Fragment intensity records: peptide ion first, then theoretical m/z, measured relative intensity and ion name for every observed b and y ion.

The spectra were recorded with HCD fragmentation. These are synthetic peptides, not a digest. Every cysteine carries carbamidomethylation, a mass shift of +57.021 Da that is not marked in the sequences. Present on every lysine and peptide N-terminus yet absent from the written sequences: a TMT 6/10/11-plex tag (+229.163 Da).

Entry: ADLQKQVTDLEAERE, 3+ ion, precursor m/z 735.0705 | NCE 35
```
    [301.207:105] = b1+
    [304.162:158] = y2+
    [416.234:368] = b2+
    [504.241:210] = y4+
    [507.821:158] = b5++
    [529.318:53] = b3+
    [571.850:315] = b6++
    [621.385:210] = b7++
    [657.377:53] = b4+
    [671.908:53] = b8++
    [729.422:999] = b9++
    [746.368:473] = y6+
    [785.964:158] = b10++
    [850.485:263] = b11++
    [861.395:53] = y7+
    [886.004:105] = b12++
    [894.489:210] = y13++
    [950.525:105] = b13++
    [952.002:53] = y14++
    [962.443:105] = y8+
    [1061.511:53] = y9+
```

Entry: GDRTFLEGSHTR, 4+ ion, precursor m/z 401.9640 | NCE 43
```
    [175.119:689] = y1+
    [207.116:390] = y3++
    [250.632:70] = y4++
    [276.167:999] = y2+
    [279.143:30] = y5++
    [279.664:480] = b3++
    [287.192:70] = b1+
    [330.187:410] = b4++
    [400.206:10] = y7++
    [402.219:240] = b2+
    [403.722:390] = b5++
    [413.226:230] = y3+
    [460.264:130] = b6++
    [500.258:60] = y4+
    [524.785:100] = b7++
    [553.296:50] = b8++
    [557.279:140] = y5+
    [659.367:10] = b4+
    [686.322:60] = y6+
    [799.406:10] = y7+
    [806.436:30] = b5+
```

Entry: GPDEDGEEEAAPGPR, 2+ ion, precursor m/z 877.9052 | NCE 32
```
    [287.192:375] = b1+
    [426.246:375] = y4+
    [499.271:999] = b3+
    [568.320:375] = y6+
    [628.314:125] = b4+
    [697.363:250] = y7+
    [743.341:749] = b5+
    [826.405:125] = y8+
    [929.405:125] = b7+
    [1012.469:749] = y10+
    [1058.448:125] = b8+
    [1187.490:250] = b9+
    [1256.539:500] = y12+
    [1258.527:125] = b10+
    [1329.564:375] = b11+
    [1468.619:125] = y14+
```

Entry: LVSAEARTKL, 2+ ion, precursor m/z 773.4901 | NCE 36
```
    [343.254:999] = b1+
    [409.276:70] = y5++
    [442.323:579] = b2+
    [489.360:210] = y2+
    [509.316:70] = y7++
    [529.355:190] = b3+
    [590.407:180] = y3+
    [600.392:110] = b4+
    [707.943:260] = b9++
    [729.434:539] = b5+
    [817.546:500] = y5+
    [946.588:90] = y6+
    [956.573:90] = b7+
    [1017.625:130] = y7+
    [1104.657:400] = y8+
    [1203.726:549] = y9+
```

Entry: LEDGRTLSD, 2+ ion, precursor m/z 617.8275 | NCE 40
```
    [134.045:50] = y1+
    [221.077:220] = y2+
    [343.254:250] = b1+
    [400.727:250] = b5++
    [451.251:70] = b6++
    [472.297:450] = b2+
    [507.793:40] = b7++
    [551.309:130] = b8++
    [587.324:699] = b3+
    [591.310:30] = y5+
    [644.345:160] = b4+
    [648.331:999] = y6+
    [763.358:170] = y7+
    [892.401:140] = y8+
    [901.494:30] = b6+
```

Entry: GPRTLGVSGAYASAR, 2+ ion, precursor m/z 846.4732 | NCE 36
```
    [175.119:999] = y1+
    [246.156:140] = y2+
    [287.192:200] = b1+
    [333.188:130] = y3+
    [404.225:110] = y4+
    [527.814:160] = b9++
    [540.346:170] = b3+
    [563.333:639] = b10++
    [567.289:40] = y5+
    [638.326:50] = y6+
    [641.393:60] = b4+
    [644.864:609] = b11++
    [680.383:649] = b12++
    [695.347:130] = y7+
    [703.381:170] = y14++
    [723.899:450] = b13++
    [754.477:30] = b5+
    [759.417:260] = b14++
    [782.379:140] = y8+
    [811.499:40] = b6+
    [881.448:30] = y9+
    [910.567:50] = b7+
    [938.469:230] = y10+
    [1051.553:200] = y11+
    [1054.621:50] = b9+
    [1125.658:190] = b10+
    [1152.601:210] = y12+
    [1288.721:80] = b11+
    [1359.758:70] = b12+
    [1446.790:80] = b13+
```

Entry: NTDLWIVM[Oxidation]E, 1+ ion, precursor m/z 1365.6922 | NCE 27
```
    [295.096:10] = y2+
    [344.213:20] = b1+
    [394.164:10] = y3+
    [445.261:40] = b2+
    [560.288:290] = b3+
    [673.372:350] = b4+
    [693.328:20] = y5+
    [859.451:699] = b5+
    [972.535:999] = b6+
    [1071.604:839] = b7+
    [1218.639:190] = b8+
```

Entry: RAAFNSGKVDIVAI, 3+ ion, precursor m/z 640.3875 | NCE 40
```
    [132.102:139] = y1+
    [203.139:116] = y2+
    [386.271:23] = b1+
    [395.232:46] = b5++
    [629.387:70] = y6+
    [645.888:93] = b8++
    [695.422:23] = b9++
    [752.935:999] = b10++
    [809.477:139] = b11++
    [859.012:46] = b12++
```

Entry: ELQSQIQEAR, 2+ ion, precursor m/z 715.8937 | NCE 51
```
    [175.119:629] = y1+
    [246.156:490] = y2+
    [359.213:999] = b1+
    [375.199:40] = y3+
    [472.297:609] = b2+
    [503.257:40] = y4+
    [600.355:549] = b3+
    [616.341:30] = y5+
    [687.387:230] = b4+
    [744.400:20] = y6+
    [815.446:140] = b5+
    [831.432:30] = y7+
    [1072.575:20] = y9+
```